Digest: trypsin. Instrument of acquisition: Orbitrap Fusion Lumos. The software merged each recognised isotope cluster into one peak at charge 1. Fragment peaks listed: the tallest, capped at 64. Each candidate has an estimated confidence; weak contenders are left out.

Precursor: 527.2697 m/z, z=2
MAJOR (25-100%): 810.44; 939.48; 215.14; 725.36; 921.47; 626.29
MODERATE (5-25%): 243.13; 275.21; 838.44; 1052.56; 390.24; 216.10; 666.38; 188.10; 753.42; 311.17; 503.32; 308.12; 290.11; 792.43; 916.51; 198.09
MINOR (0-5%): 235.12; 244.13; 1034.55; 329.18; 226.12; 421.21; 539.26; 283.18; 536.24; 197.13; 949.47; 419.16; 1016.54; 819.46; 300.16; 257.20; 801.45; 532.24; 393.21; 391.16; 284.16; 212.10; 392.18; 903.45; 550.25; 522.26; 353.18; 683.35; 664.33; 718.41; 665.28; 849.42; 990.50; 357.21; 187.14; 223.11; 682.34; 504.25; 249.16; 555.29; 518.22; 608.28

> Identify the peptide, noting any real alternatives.
1. NTIVSSYNR (confidence 0.99)

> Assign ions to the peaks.
725.36 (y6+) | 626.29 (y5+) | 838.44 (y7+) | 216.10 (b2+) | 188.10 (a2+) | 311.17 (b3-H2O+) | 198.09 (b2-H2O+) | 329.18 (b3+) | 539.26 (y4+) | 608.28 (y5-H2O+)

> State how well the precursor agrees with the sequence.
Theoretical m/z = 527.2698, thus error = -0.2 ppm.

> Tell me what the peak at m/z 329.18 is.
m/z 329.18 represents b3+, namely the first 3 residues (NTI), charge 1+.

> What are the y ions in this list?
y4, y5, y6 and y7.

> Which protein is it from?
Aconitate hydratase, mitochondrial (ACO1, P19414), residues 463 to 471.